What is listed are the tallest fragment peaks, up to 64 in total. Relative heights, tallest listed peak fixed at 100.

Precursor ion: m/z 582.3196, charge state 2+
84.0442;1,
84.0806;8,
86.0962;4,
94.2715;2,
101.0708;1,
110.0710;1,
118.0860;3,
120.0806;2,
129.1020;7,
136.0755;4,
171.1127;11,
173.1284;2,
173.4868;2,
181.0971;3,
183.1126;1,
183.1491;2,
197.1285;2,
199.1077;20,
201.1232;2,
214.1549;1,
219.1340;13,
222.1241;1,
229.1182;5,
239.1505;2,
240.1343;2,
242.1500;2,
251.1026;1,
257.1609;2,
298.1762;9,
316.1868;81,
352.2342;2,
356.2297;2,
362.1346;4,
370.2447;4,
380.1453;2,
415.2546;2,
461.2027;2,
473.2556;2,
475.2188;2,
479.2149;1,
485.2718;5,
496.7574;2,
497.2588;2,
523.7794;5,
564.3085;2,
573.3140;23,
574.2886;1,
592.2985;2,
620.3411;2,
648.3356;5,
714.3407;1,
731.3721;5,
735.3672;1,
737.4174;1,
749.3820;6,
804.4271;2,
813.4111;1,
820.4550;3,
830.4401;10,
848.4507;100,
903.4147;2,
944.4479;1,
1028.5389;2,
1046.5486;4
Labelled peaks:
118.0860	y1
219.1340	y2
316.1868	y3
415.2546	y4
257.1609	b2
370.2447	b3
485.2718	b4
648.3356	b5
749.3820	b6
848.4507	b7
473.2556	b8^2
1046.5486	b9
523.7794	b9^2
201.1232	y2-H2O
298.1762	y3-H2O
239.1505	b2-H2O
240.1343	b2-NH3
352.2342	b3-H2O
731.3721	b6-H2O
830.4401	b7-H2O
1028.5389	b9-H2O
620.3411	a5
820.4550	a7
573.3140	precursor-H2O^2
171.1127	internal-PT-CO
181.0971	internal-PT-H2O
197.1285	internal-VP
199.1077	internal-PT
214.1549	internal-QI-CO
229.1182	internal-ID
242.1500	internal-QI
362.1346	internal-DYT-H2O
380.1453	internal-DYT
479.2149	internal-DYTV
84.0442	Q-NH3 immonium
84.0806	K-NH3 immonium
86.0962	L/I immonium
101.0708	Q immonium
136.0755	Y immonium
Candidates, best first:
* KQIDYTVPTV (0.99)
Mods: none; Formula: C53H86N12O17; Calculated mass: 1162.6234 Da; Precursor error: +1.1 ppm; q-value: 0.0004; Protein match: Transmembrane protein 106B (TMEM106B, Q9NUM4); Position in protein: 193-202; Order not shown by the fragments: K1-Q2

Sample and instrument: Source species: Homo sapiens. The sample: run type: fraction series; strain: SK-N-MC expressing HLA-A*02:01; material: cells; health: Ewing sarcoma; treatment: interferon gamma; dose: 100 IU/mL; time: 24 h; extract: HLA class I peptides (bb7.2 immunoprecipitation); fraction: 8. No enzymatic digestion preceded the measurement of these peptides. The peptide ions were fragmented by HCD; the mass spectrometer was Orbitrap Fusion.